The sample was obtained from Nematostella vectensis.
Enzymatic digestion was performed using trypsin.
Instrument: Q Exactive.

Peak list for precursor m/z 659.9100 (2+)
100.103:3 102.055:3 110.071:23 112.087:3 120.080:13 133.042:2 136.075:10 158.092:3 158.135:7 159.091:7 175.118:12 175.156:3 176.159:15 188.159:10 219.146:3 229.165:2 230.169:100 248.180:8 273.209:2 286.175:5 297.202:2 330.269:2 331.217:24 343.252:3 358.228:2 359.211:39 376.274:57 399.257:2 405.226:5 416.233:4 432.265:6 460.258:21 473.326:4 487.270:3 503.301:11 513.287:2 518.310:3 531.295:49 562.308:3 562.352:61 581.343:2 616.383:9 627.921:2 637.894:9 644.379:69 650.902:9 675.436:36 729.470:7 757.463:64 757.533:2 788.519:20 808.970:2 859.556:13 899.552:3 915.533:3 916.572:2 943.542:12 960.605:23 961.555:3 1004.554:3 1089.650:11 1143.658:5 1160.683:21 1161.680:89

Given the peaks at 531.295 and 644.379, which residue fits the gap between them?
Peak-to-peak difference 113.084; matches leucine or isoleucine (L/I), residue mass 113.084.

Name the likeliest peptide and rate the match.
[TMT6plex]-ETALLWK[TMT6plex]
Confidence in the match: 99%

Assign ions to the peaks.
102.055 is immonium E | 159.091 is immonium W | 230.169 is whole tag | 286.175 is internal TAL | 331.217 is a1 | 359.211 is b1 | 376.274 is y1 | 399.257 is internal TALL | 432.265 is a2 | 460.258 is b2 | 503.301 is a3 | 513.287 is b3-18 | 531.295 is b3 | 562.352 is y2 | 616.383 is a4 | 644.379 is b4 | 650.902 is p-18^2+ | 675.436 is y3 | 729.470 is a5 | 757.463 is b5 | 788.519 is y4 | 859.556 is y5 | 943.542 is b6 | 960.605 is y6

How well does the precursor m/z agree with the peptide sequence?
The expected m/z is 659.9104, making the error -0.6 ppm.

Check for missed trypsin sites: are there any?
No missed cleavages.